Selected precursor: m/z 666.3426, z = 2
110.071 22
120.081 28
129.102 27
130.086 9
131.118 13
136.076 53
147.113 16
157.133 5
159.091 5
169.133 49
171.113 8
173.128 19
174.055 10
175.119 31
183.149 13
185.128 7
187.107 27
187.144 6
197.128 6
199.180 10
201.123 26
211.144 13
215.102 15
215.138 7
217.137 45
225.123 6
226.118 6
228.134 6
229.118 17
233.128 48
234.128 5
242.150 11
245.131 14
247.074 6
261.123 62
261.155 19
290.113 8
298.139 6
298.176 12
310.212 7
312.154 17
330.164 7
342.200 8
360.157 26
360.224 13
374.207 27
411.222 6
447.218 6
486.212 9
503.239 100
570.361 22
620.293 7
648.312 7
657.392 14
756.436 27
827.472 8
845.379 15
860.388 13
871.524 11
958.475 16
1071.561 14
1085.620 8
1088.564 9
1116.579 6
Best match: PYLINLDPAC(cam)R
Posterior probability: 0.99
Modifications: carbamidomethylation on C10
Molecular formula: C59H94N16O17S
Precursor mass error: +0.2 ppm
Explained intensity: 33%
Bonds covered: 4 of 10
Neutral mass: 1330.671 Da
Interpreted peaks: 175.119 is y1, 503.239 is y4, 958.475 is y8, 1071.561 is y9, 261.123 is b2, 374.207 is b3, 486.212 is y4-NH3, 233.128 is a2, 136.076 is imm Y

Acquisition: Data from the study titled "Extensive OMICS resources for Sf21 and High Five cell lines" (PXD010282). Organisms in this study: Spodoptera frugiperda and Trichoplusia ni. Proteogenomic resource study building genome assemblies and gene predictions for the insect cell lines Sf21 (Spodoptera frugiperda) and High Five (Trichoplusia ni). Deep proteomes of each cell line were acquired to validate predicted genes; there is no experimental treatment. Conditions of this sample: strain: Sf21; material: cells; extract: tryptic peptides, high pH reversed-phase prefractionated; method: MaxQuant Andromeda peak list, HCD FTMS. The protease used was trypsin. Charge deconvolution was applied to those fragments whose charge was readable.